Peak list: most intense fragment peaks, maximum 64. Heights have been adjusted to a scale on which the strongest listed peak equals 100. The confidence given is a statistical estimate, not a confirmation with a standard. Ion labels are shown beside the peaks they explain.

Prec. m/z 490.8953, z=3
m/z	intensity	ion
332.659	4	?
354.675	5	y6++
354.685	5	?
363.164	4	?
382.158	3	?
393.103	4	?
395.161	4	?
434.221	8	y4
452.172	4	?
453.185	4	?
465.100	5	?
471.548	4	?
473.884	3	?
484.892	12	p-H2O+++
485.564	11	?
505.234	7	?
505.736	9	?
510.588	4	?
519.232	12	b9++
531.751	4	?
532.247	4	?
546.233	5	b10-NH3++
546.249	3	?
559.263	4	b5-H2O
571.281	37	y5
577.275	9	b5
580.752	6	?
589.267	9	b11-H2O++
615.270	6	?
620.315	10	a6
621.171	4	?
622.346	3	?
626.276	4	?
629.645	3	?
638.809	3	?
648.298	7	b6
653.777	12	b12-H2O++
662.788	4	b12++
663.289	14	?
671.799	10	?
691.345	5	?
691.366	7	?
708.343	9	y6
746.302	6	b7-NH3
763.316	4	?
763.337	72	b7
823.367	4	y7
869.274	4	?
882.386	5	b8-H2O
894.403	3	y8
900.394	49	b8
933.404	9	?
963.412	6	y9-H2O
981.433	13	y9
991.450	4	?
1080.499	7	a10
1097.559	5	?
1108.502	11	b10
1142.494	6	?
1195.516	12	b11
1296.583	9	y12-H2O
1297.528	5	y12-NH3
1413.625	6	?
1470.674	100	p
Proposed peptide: RGEFSADHHASEK, probability 99%
Monoisotopic mass: 1469.6648 Da
Error: -0.5 ppm
Residues whose order the peaks leave open: R1-F4

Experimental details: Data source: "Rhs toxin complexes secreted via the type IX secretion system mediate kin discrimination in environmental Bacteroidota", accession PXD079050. This sample is of Chryseobacterium nematophagum origin. The sample: material: culture supernatant (secreted proteins); time: overnight culture; extract: TCA precipitation. Digestion enzyme: trypsin. The mass spectrometer was timsTOF HT.